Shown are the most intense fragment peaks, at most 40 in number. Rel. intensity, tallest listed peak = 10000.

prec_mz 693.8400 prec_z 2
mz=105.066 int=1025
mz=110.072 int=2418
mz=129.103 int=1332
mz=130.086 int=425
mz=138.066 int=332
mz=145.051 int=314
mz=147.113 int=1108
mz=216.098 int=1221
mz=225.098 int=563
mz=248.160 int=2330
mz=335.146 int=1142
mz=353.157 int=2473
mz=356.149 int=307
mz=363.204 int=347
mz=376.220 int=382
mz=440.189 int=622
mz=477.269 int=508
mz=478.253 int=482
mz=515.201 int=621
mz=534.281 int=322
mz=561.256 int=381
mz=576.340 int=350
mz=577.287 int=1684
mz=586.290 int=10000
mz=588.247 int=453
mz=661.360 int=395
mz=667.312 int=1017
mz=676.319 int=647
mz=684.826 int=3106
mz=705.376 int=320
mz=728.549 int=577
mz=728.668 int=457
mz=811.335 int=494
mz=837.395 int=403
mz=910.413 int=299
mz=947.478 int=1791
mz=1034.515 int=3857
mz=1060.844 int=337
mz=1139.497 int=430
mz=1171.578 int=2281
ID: SQHSGNAQ(deam)VTQTK 95% / SQHSGN(deam)AQVTQTK 5%
Theoretical neutral mass: 1385.6535 Da
Bonds covered: 9 of 12
Precursor neutral mass: 1385.665 Da
Order not fixed by the main ion series: S1-Q2, G5-A7
Interpreted peaks under the best match: 147.11 is y1; 248.16 is y2; 376.22 is y3; 477.27 is y4; 576.34 is y5; 705.38 is y6; 947.48 is y9; 1034.52 is y10; 1171.58 is y11; 586.29 is y11^2; 216.10 is b2; 353.16 is b3; 440.19 is b4; 811.34 is b8; 910.41 is b9; 1139.50 is b11; 129.10 is y1-H2O; 130.09 is y1-NH3; 577.29 is y11-H2O^2; 335.15 is b3-H2O; 561.26 is b11-H2O^2; 684.83 is precursor-H2O^2; 225.10 is internal HS; 110.07 is imm H

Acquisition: The sample was obtained from Homo sapiens. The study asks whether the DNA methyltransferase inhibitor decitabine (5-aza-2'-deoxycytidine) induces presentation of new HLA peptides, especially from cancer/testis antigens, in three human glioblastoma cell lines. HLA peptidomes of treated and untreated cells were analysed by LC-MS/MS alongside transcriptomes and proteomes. Conditions of this sample: material: glioblastoma cell line cells. Spectra were acquired by HCD fragmentation.